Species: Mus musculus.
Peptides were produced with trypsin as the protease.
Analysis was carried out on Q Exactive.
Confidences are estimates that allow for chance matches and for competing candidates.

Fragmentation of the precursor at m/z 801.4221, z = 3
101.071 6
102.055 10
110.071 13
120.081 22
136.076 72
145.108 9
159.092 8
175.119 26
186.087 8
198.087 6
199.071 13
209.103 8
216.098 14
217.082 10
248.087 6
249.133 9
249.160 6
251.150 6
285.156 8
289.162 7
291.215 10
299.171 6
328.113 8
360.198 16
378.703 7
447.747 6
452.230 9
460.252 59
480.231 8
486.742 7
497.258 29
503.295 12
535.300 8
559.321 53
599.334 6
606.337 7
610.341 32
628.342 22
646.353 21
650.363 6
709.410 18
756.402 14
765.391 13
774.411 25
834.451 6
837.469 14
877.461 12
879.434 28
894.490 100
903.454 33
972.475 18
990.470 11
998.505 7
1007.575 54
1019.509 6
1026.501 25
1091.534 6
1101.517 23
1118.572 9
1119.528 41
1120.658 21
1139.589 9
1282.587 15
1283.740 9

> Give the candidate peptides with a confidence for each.
[iTRAQ4plex]-LSDVSQESEYLIGQVLHANR
Chance of being right: 99%

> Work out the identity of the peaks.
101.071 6 immonium Q
102.055 10 immonium E
110.071 13 immonium H
120.081 22 ?
136.076 72 immonium Y
145.108 9 intact tag
159.092 8 ?
175.119 26 y1
186.087 8 internal GQ
198.087 6 internal SQ-H2O
199.071 13 internal ES-H2O
209.103 8 internal HA
216.098 14 internal SQ
217.082 10 internal ES
248.087 6 ?
249.133 9 y4++
249.160 6 ?
251.150 6 internal LH
285.156 8 internal GQV
289.162 7 y2
291.215 10 ?
299.171 6 internal IGQ
328.113 8 ?
360.198 16 y3
378.703 7 ?
447.747 6 y8++
452.230 9 ?
460.252 59 b3
480.231 8 y4-NH3
486.742 7 ?
497.258 29 y4
503.295 12 ?
535.300 8 ?
559.321 53 b4
599.334 6 ?
606.337 7 ?
610.341 32 y5
628.342 22 b5-H2O
646.353 21 b5
650.363 6 ?
709.410 18 y6
756.402 14 b6-H2O
765.391 13 ?
774.411 25 b6
834.451 6 ?
837.469 14 y7
877.461 12 y8-NH3
879.434 28 ?
894.490 100 y8
903.454 33 b7
972.475 18 b8-H2O
990.470 11 ?
998.505 7 ?
1007.575 54 y9
1019.509 6 ?
1026.501 25 ?
1091.534 6 a9
1101.517 23 b9-H2O
1118.572 9 ?
1119.528 41 b9
1120.658 21 y10
1139.589 9 ?
1282.587 15 b10
1283.740 9 ?